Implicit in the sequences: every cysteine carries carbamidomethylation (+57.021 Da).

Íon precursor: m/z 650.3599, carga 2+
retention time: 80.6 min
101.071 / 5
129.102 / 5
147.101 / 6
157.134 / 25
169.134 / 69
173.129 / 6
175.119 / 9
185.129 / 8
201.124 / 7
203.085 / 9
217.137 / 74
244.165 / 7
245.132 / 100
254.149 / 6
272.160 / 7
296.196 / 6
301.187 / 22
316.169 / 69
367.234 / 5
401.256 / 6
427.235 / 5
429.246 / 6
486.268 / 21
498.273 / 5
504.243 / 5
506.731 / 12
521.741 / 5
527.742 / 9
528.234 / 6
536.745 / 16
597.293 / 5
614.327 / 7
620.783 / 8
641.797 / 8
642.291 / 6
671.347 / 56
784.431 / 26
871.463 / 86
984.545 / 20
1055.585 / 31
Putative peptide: LMAISLGQGQGPK
Est. probability: 99%
Formula: C56H98N16O17S; Monoisotopic mass: 1298.7017 Da; Precursor error: +2.8 ppm; Share of listed intensity explained: 77%; Cleavages seen: 9 of 12; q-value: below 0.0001; Protein match: AAA+ ATPase domain-containing protein (CHLRE_16g685450v5, A0A2K3CUR8); Protein's organism: Chlamydomonas reinhardtii; Observed mass: 1298.705 Da; Residues the ladder does not order: L1-M2, I4-S5, P12-K13
Assignments: 101.071 is imm Q | 129.102 is y(1)-H2O | 157.134 is internal AI-CO | 173.129 is internal IS-CO | 185.129 is internal AI | 201.124 is internal IS | 203.085 is internal MA | 217.137 is a(2) | 244.165 is y(2) | 245.132 is b(2) | 254.149 is internal AIS-H2O | 272.160 is internal AIS | 301.187 is y(3) | 316.169 is b(3) | 486.268 is y(5) | 498.273 is b(5)-H2O | 597.293 is y(6)-NH3 | 614.327 is y(6) | 671.347 is y(7) | 784.431 is y(8) | 871.463 is b(9) | 984.545 is y(10) | 1055.585 is y(11)

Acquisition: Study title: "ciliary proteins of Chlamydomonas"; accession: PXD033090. Sample source (organism): Chlamydomonas reinhardtii. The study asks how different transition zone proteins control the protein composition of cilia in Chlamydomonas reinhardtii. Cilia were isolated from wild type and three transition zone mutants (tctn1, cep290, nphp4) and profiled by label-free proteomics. The sample: strain: 21gr (CC-1690, mt+); genotype: wild type; material: cilia. The proteins were cleaved with trypsin. Instrument and fragmentation method: Q Exactive HF, HCD.